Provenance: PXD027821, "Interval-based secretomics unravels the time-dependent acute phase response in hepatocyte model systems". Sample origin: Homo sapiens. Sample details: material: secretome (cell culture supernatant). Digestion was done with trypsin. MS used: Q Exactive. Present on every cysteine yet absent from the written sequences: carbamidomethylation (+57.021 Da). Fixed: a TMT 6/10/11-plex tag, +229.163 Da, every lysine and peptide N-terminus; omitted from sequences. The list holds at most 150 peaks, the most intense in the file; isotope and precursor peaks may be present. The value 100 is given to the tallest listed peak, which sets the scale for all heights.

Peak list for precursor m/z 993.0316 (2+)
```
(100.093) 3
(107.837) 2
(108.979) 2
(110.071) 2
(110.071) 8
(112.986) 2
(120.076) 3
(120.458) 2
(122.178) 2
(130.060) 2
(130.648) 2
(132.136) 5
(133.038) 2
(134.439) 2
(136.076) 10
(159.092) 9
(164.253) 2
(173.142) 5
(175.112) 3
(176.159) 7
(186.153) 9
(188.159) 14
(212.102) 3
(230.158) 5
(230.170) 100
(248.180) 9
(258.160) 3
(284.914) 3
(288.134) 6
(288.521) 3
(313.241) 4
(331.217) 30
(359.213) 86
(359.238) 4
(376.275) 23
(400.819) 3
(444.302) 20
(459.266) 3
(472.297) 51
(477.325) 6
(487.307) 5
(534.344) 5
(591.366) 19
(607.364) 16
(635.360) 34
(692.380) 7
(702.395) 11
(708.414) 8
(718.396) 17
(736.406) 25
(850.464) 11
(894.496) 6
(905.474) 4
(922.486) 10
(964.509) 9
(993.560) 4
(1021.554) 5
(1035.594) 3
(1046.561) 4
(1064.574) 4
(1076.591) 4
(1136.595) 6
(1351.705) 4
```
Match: ELYTWVNMQGGTK, 0.99
Modifications: only the fixed ones
Elemental formula: C84[13C]8H143N19[15N]2O25S
Calculated mass: 1984.0494 Da
Error: -0.4 ppm
Share of listed intensity explained: 76%
Identified fragments:
- 376.28: y1
- 477.33: y2
- 534.34: y3
- 591.37: y4
- 850.46: y6
- 964.51: y7
- 359.21: b1
- 472.30: b2
- 635.36: b3
- 736.41: b4
- 922.49: b5
- 1021.55: b6
- 702.40: y5-NH3
- 718.40: b4-H2O
- 331.22: a1
- 444.30: a2
- 607.36: a3
- 708.41: a4
- 894.50: a5
- 993.56: a6
- 288.13: int TW
- 136.08: Imm-Y
- 159.09: Imm-W
- 230.17: whole tag